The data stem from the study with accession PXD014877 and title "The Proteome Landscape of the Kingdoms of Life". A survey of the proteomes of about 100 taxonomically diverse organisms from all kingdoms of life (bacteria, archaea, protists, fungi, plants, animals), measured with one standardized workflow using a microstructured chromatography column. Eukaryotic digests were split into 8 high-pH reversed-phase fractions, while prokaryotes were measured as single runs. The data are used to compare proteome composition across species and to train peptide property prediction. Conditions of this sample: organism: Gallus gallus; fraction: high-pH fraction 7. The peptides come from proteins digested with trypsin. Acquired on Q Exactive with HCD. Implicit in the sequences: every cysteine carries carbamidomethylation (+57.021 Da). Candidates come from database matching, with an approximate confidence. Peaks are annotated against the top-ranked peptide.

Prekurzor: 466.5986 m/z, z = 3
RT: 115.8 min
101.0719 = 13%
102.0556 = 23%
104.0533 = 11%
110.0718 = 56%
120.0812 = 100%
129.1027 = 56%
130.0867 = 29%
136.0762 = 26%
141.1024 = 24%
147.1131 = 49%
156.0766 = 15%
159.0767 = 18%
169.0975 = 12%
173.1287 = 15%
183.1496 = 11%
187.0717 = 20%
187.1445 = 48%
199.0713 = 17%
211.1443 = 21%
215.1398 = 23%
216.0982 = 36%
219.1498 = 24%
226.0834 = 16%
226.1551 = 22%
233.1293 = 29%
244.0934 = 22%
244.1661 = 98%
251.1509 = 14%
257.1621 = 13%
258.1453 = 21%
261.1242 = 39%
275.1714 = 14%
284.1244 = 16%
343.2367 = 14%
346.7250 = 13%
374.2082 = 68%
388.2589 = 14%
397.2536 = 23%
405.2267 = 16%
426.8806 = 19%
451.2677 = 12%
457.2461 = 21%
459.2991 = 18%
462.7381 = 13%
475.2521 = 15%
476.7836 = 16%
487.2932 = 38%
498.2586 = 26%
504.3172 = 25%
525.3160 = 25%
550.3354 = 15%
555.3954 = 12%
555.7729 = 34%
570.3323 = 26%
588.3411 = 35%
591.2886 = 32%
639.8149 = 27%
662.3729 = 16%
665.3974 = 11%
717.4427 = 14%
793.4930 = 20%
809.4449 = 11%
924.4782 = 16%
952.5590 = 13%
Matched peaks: 147.1131 y1 +K, 244.1661 y2 +P, 343.2367 y3 +V, 555.3954 y5 +VI, 346.7250 y6²⁺ +H, 793.4930 y7 +T, 397.2536 y7²⁺, 504.3172 y9²⁺ +TI, 244.0934 b2 +NE, 129.1027 y1-H2O, 130.0867 y1-NH3, 226.1551 y2-H2O, 226.0834 b2-H2O, 462.7381 b8-H2O²⁺, 216.0982 a2, 451.2677 int ITHV, 102.0556 immonium E, 110.0718 immonium H, 120.0812 immonium F
Putative peptide: NEFTITHVIVPK
Chance of being right: 0.99
Formula: C65H104N16O18; Calculated monoisotopic mass: 1396.7715 Da; Precursor mass error: +1.8 ppm; Cleavages seen: 8 of 11; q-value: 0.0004; Order not fixed by the main ion series: N1-E2, T4-I5, V8-I9
Another precursor seems to contribute: LPYLTPADADFHHLQK (4+, m/z 467.24): 211.1443 b2, 275.1714 y2, 374.2082 b3, 388.2589 y3, 487.2932 b4, 525.3160 y4, 588.3411 b5, 662.3729 y5, 809.4449 y6